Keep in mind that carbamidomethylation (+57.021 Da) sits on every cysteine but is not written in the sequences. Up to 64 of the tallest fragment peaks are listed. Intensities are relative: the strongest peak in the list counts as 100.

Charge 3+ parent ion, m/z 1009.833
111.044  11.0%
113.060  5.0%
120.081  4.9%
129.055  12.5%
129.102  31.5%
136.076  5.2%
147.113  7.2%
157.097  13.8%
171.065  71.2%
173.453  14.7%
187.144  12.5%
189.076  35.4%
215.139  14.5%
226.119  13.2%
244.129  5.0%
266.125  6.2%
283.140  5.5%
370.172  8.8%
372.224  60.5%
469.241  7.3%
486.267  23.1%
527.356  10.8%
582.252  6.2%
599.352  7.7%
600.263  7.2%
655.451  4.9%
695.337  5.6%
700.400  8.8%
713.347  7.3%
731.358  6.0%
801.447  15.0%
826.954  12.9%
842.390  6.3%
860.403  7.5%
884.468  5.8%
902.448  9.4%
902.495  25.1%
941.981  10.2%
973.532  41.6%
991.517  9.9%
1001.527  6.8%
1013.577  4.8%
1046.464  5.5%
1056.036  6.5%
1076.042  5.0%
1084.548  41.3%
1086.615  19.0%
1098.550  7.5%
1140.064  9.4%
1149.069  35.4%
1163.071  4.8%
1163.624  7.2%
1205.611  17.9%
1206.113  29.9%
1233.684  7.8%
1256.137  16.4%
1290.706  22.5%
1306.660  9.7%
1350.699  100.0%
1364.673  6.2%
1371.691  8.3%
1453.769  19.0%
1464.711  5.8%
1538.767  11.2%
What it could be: {"VGSGS(+27.99)TTLEGEVDDAKYGFIATTTLNPQK": "leaning, 75%", "VGSGST(+27.99)TLEGEVDDAKYGFIATTTLNPQK": "doubtful, 15%"}
Organism: Sulfurospirillum multivorans
Peaks accounted for for the first candidate: 147.113 [y1], 372.224 [y3], 486.267 [y4], 599.352 [y5], 700.400 [y6], 801.447 [y7], 902.495 [y8], 973.532 [y9], 1086.615 [y10], 1233.684 [y11], 1290.706 [y12], 1453.769 [y13], 826.954 [y15(2+)], 884.468 [y16(2+)], 941.981 [y17(2+)], 991.517 [y18(2+)], 1056.036 [y19(2+)], 1084.548 [y20(2+)], 1149.069 [y21(2+)], 1205.611 [y22(2+)], 1256.137 [y23(2+)], 1306.660 [y24(2+)], 1464.711 [y28(2+)], 157.097 [b2], 244.129 [b3], 731.358 [b8], 860.403 [b9], 1046.464 [b11], 469.241 [y4-NH3], 1076.042 [y20-NH3(2+)], 1140.064 [y21-H2O(2+)], 226.119 [b3-H2O], 283.140 [b4-H2O], 600.263 [b7-H2O], 713.347 [b8-H2O], 842.390 [b9-H2O], 129.102 [a2], 187.144 [internal TL-CO], 215.139 [internal TL], 120.081 [imm(F)], 136.076 [imm(Y)], 1206.113 [y22(2+) M+1]

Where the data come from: Species listed for the study: Sulfurospirillum multivorans and Sulfurospirillum cavolei NBRC 109482. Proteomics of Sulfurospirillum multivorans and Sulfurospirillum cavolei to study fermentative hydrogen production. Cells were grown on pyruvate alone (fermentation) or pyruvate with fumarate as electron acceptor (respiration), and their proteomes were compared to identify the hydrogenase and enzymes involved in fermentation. Sample details: material: cells; extract: crude extract, short SDS gel cleanup. Protease used: trypsin. Acquired on Orbitrap Fusion with HCD.